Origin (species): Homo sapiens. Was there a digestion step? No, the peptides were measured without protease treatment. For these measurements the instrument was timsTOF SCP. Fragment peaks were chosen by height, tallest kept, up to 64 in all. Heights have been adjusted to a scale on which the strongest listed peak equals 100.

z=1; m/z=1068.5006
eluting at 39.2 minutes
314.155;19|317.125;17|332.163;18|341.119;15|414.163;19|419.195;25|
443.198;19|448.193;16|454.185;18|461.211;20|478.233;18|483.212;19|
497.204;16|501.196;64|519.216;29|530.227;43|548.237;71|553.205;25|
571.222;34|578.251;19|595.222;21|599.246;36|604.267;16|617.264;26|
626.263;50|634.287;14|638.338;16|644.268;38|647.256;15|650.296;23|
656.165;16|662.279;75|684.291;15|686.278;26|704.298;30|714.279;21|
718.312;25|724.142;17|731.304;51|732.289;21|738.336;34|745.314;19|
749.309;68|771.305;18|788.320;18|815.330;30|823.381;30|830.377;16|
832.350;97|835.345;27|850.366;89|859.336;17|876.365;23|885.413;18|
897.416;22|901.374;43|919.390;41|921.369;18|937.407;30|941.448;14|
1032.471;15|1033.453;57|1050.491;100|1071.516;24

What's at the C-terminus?
The residue is leucine or isoleucine (L/I).

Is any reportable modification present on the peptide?
No, nothing to report.

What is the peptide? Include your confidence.
SPFSENSTSL
Posterior probability: 99%

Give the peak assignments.
650.30: y(6), 332.16: b(3), 419.20: b(4), 548.24: b(5), 662.28: b(6), 749.31: b(7), 850.37: b(8), 937.41: b(9), 530.23: b(5)-H2O, 644.27: b(6)-H2O, 731.30: b(7)-H2O, 732.29: b(7)-NH3, 832.35: b(8)-H2O, 919.39: b(9)-H2O, 634.29: a(6), 1050.49: parent-H2O, 461.21: internal PFSE